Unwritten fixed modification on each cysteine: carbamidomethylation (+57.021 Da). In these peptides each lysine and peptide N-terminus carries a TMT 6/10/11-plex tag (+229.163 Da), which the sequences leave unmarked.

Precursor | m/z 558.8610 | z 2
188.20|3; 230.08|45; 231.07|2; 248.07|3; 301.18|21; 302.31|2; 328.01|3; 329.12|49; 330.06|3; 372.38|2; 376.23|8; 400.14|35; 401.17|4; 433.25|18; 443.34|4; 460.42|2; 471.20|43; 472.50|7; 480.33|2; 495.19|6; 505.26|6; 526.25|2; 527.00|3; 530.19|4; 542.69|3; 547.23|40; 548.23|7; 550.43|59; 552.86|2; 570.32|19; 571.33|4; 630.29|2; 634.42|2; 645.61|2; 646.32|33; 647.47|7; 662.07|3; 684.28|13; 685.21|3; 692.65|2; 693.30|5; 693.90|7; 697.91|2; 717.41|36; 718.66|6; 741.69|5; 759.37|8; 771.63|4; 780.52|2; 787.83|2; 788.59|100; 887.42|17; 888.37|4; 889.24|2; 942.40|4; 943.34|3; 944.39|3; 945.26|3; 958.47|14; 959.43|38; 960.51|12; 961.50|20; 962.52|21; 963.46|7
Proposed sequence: VAAVNGK (confidence 0.99)
Modifications: only the fixed ones
Monoisotopic mass: 1115.7068 Da
Intensity explained: 56%
Observed mass: 1115.707 Da
Assigned peaks:
188.20|3 ?; 230.08|45 ?; 231.07|2 ?; 248.07|3 ?; 301.18|21 a1; 302.31|2 ?; 328.01|3 ?; 329.12|49 b1; 330.06|3 ?; 372.38|2 ?; 376.23|8 y1; 400.14|35 b2; 401.17|4 b2 iso1; 433.25|18 y2; 443.34|4 a3; 460.42|2 ?; 471.20|43 b3; 472.50|7 ?; 480.33|2 ?; 495.19|6 ?; 505.26|6 ?; 526.25|2 ?; 527.00|3 ?; 530.19|4 y3-17; 542.69|3 ?; 547.23|40 y3; 548.23|7 y3 iso1; 550.43|59 ?; 552.86|2 ?; 570.32|19 b4; 571.33|4 b4 iso1; 630.29|2 ?; 634.42|2 ?; 645.61|2 ?; 646.32|33 y4; 647.47|7 y4 iso1; 662.07|3 ?; 684.28|13 b5; 685.21|3 b5 iso1; 692.65|2 ?; 693.30|5 ?; 693.90|7 ?; 697.91|2 ?; 717.41|36 y5; 718.66|6 ?; 741.69|5 ?; 759.37|8 ?; 771.63|4 ?; 780.52|2 ?; 787.83|2 ?; 788.59|100 y6; 887.42|17 ?; 888.37|4 ?; 889.24|2 ?; 942.40|4 ?; 943.34|3 ?; 944.39|3 ?; 945.26|3 ?; 958.47|14 ?; 959.43|38 ?; 960.51|12 ?; 961.50|20 ?; 962.52|21 ?; 963.46|7 ?

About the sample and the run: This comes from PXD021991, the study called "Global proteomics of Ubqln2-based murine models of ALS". Species in the dataset: Homo sapiens and Mus musculus. Experimental condition: material: hippocampus; tmt channels: Ubqln2 knockout and wild type littermates mixed; method: TMT10-plex SPS-MS3, Orbitrap Fusion; fraction: 12. The digesting enzyme was trypsin. Note that fragmentation was by CID. Fragment m/z values are accurate only to about 0.5.